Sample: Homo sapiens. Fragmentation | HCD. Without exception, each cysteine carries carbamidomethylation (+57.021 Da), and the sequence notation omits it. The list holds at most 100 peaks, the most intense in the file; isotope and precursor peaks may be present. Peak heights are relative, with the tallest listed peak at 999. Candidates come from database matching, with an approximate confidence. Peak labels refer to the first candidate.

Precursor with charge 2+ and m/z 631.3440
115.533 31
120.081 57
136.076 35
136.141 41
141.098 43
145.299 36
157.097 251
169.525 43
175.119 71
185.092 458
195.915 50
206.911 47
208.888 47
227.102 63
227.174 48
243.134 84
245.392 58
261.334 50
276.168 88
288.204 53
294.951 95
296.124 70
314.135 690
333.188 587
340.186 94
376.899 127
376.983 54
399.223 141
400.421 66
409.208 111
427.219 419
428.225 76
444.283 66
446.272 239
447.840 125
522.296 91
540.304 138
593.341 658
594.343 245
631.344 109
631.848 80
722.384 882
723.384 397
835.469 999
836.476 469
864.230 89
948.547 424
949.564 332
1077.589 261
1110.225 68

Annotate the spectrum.
y1 (175.119); y2 (276.168); y3 (333.188); y4 (446.272); y5 (593.341); y6 (722.384); y7 (835.469); y8 (948.547); y9 (1077.589); b2 (185.092); b3 (314.135); b4 (427.219); b5 (540.304); b3-H2O (296.124); b4-H2O (409.208); b5-H2O (522.296); a2 (157.097); a4 (399.223); prec^2 (631.344); internal-PE (227.102); internal-LL (227.174); internal-EL (243.134); internal-PEL (340.186); F immonium (120.081); b4 iso1 (428.225); y5 iso1 (594.343); prec^2 iso1 (631.848); y6 iso1 (723.384); y7 iso1 (836.476)

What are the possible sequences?
#1 SPELLEFLGTR | confident, 99%

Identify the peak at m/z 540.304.
The m/z 540.304 peak is b5, meaning the first 5 residues (SPELL), charge 1+.

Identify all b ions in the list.
b2, b3, b4 and b5.

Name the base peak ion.
m/z 835.469 = y7; the last 7 residues (LEFLGTR), charge 1+.